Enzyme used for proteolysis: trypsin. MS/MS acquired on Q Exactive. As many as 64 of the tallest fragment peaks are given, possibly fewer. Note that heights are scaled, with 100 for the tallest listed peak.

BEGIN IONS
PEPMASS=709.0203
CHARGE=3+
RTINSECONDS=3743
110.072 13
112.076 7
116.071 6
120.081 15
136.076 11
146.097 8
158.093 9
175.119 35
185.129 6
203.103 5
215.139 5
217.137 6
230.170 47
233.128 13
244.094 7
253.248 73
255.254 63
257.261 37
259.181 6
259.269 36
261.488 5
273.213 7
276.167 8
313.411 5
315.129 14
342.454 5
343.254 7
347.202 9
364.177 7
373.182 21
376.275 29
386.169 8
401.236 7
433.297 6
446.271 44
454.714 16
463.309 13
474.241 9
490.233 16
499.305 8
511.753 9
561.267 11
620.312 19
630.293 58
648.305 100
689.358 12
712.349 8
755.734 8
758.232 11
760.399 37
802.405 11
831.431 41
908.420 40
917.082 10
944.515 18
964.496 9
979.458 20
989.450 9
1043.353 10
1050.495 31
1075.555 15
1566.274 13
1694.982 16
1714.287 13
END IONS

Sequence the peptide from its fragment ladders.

A precursor at m/z 709.0203 with charge 3+ means a neutral mass of 2124.039 Da.

y ions read from the C-terminal end; the starting point is water plus a proton (19.018):
y1 175.119: +156.101 = R
y2 276.167: +101.048 = T
y3 347.202: +71.035 = A
y4 446.271: +99.069 = V
y6 689.358: +243.087 = tentatively D + Q, or E + N, or G + W, order unknown
y7 760.399: +71.041 = A
y8 831.431: +71.032 = A
y9 944.515: +113.084 = L/I
y10 1075.555: +131.040 = M
Intact peptide (MH+) less the final y ion: 1049.49 = a gap of unknown composition

b ladder from the N-terminus, baseline proton = 1.007:
b2 474.241: +473.234 = tentatively D + E, or M(+15.99) + P, after taking off the terminal +229.16, order unknown
b3 561.267: +87.026 = S
b4 648.305: +87.038 = S
b6 908.420: +260.115 = tentatively L/I + M(+15.99), or P + Y, order unknown
b7 979.458: +71.038 = A
b8 1050.495: +71.037 = A

Result: (473.234 Da)SS(260.115 Da)AAMLAA(243.087 Da)VATR, incomplete where a mass is shown. L is written for L/I.

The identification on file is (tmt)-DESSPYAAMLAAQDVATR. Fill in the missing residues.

(tmt)-DE accounts for the 473.234 gap (calc. 473.232).
PY accounts for the 260.115 gap (calc. 260.116).
QD accounts for the 243.087 gap (calc. 243.086).
The peptide's calculated mass is 2124.036 Da.

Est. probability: 0.99
Labelled peaks: 648.31 b4, 630.29 b4-H2O, 230.17 cleaved tag, 446.27 y4, 831.43 y8, 908.42 b6, 760.40 y7, 175.12 y1, 1050.50 b8, 979.46 b7, 620.31 a4, 944.52 y9, 1075.56 y10, 315.13 AQD internal, 689.36 y6, 136.08 immonium Y, 561.27 b3, 474.24 b2, 158.09 y1-NH3, 347.20 y3, 276.17 y2, 386.17 AAQD internal, 244.09 QD internal, 185.13 LA internal